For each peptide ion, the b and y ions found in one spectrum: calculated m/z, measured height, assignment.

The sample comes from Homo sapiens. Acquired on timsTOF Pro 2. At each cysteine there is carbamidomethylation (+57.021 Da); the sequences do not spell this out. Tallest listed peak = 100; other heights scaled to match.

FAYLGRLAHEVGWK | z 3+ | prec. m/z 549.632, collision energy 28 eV
219.113	4% = b2
333.192	5% = y2
354.695	5% = b6(2+)
378.195	7% = y6(2+)
382.176	10% = b3
390.214	10% = y3
411.237	1% = b7(2+)
413.714	2% = y7(2+)
446.756	3% = b8(2+)
470.256	2% = y8(2+)
489.282	8% = y4
495.260	2% = b4
515.285	5% = b9(2+)
548.307	1% = y9(2+)
552.282	1% = b5
576.817	28% = y10(2+)
579.806	6% = b10(2+)
618.325	9% = y5
629.341	6% = b11(2+)
633.359	37% = y11(2+)
657.851	8% = b12(2+)
708.383	1% = b6
714.891	100% = y12(2+)
750.410	68% = y13(2+)
750.891	2% = b13(2+)
755.383	7% = y6
821.467	1% = b7
826.421	2% = y7
892.504	6% = b8
939.505	3% = y8
1029.563	1% = b9
1095.606	1% = y9
1152.627	1% = y10
1158.605	1% = b10
1257.674	1% = b11
1265.711	1% = y11
1314.695	1% = b12

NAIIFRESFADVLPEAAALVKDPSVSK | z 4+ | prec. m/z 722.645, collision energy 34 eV
299.171	53% = b3
486.790	76% = y9(2+)
517.298	23% = y5
706.393	92% = y14(2+)
738.896	24% = b13(2+)
760.420	42% = y7
762.935	100% = y15(2+)
859.488	47% = y8
922.981	15% = b17(2+)
958.499	32% = b18(2+)
972.572	5% = y9
1015.041	39% = b19(2+)
1078.568	26% = b9
1128.623	20% = b21(2+)
1264.632	81% = b11

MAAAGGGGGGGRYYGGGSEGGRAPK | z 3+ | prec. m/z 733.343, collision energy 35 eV
203.085	58% = b2
274.122	58% = b3
345.159	41% = b4
402.181	43% = b5
459.202	30% = b6
516.224	47% = b7
573.245	49% = b8
642.283	64% = b15(2+)
801.421	10% = y8
841.903	35% = y18(2+)
870.414	40% = y19(2+)
898.925	54% = y20(2+)
900.410	28% = b12
927.435	100% = y21(2+)
962.954	42% = y22(2+)
972.486	16% = y11
998.473	40% = y23(2+)
1033.991	39% = y24(2+)

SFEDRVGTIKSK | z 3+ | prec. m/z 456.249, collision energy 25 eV
234.145	38% = y2
235.108	41% = b2
362.240	41% = y3
444.785	55% = y8(2+)
475.324	29% = y4
502.298	77% = y9(2+)
566.820	100% = y10(2+)
567.301	52% = b10(2+)
576.372	29% = y5
633.393	38% = y6
640.354	60% = y11(2+)
892.416	36% = b8
1003.589	16% = y9
1005.500	23% = b9

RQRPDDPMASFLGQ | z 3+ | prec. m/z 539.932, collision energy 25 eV
384.691	55% = b6(2+)
464.250	31% = y4
534.256	39% = b9(2+)
577.772	72% = b10(2+)
651.306	50% = b11(2+)
653.348	18% = b5
707.848	100% = b12(2+)
736.359	85% = b13(2+)
768.375	54% = b6
996.468	13% = b8

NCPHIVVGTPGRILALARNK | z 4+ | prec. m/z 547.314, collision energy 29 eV
255.100	3% = b4(2+)
261.156	2% = y2
275.081	9% = b2
301.193	5% = y5(2+)
311.642	7% = b5(2+)
336.711	3% = y6(2+)
361.176	5% = b6(2+)
372.134	3% = b3
393.253	3% = y7(2+)
410.710	1% = b7(2+)
417.257	6% = y3
439.221	6% = b8(2+)
449.795	4% = y8(2+)
488.294	15% = y4
489.745	7% = b9(2+)
509.193	19% = b4
527.846	3% = y9(2+)
556.357	6% = y10(2+)
601.378	10% = y5
604.883	100% = y11(2+)
622.277	11% = b5
644.833	3% = b12(2+)
655.407	7% = y12(2+)
672.415	15% = y6
683.917	69% = y13(2+)
701.375	3% = b13(2+)
721.345	15% = b6
733.452	44% = y14(2+)
757.917	4% = b14(2+)
782.986	35% = y15(2+)
785.499	4% = y7
793.435	10% = b15(2+)
820.413	2% = b7
839.528	41% = y16(2+)
849.977	1% = b16(2+)
877.435	3% = b8
898.583	2% = y8
908.057	5% = y17(2+)
956.584	3% = y18(2+)
978.483	4% = b9
1208.759	1% = y11

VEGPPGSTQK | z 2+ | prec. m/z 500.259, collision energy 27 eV
229.118	75% = b2
480.245	34% = b5
520.273	35% = y5
537.267	100% = b6
617.325	62% = y6
714.378	62% = y7
771.400	68% = y8
900.442	57% = y9

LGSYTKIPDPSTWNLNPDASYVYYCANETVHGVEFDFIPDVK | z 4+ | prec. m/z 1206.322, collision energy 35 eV
458.261	67% = y4
718.413	64% = y6
763.435	44% = b7
780.888	71% = b14(2+)
894.452	96% = b16(2+)
1036.010	95% = b19(2+)
1202.052	100% = y20(2+)

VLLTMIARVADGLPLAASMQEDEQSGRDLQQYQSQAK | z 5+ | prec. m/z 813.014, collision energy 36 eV
213.160	78% = b2
326.244	46% = b3
433.241	30% = y4
490.743	46% = y8(2+)
499.315	85% = b9(2+)
547.285	42% = y9(2+)
558.332	34% = b5
561.299	77% = y5
592.347	83% = b11(2+)
620.858	69% = b12(2+)
671.416	39% = b6
677.400	33% = b13(2+)
711.360	51% = y12(2+)
724.362	42% = y6
725.926	79% = b14(2+)
754.876	38% = y13(2+)
782.468	58% = b15(2+)
817.987	89% = b16(2+)
818.906	54% = y14(2+)
852.421	37% = y7
883.427	100% = y15(2+)
940.940	45% = y16(2+)
997.623	19% = b9
1005.462	43% = y17(2+)
1069.491	67% = y18(2+)
1135.011	77% = y19(2+)
1178.527	45% = y20(2+)
1214.046	49% = y21(2+)
1240.708	42% = b12
1249.564	52% = y22(2+)
1353.792	49% = b13
1354.633	51% = y24(2+)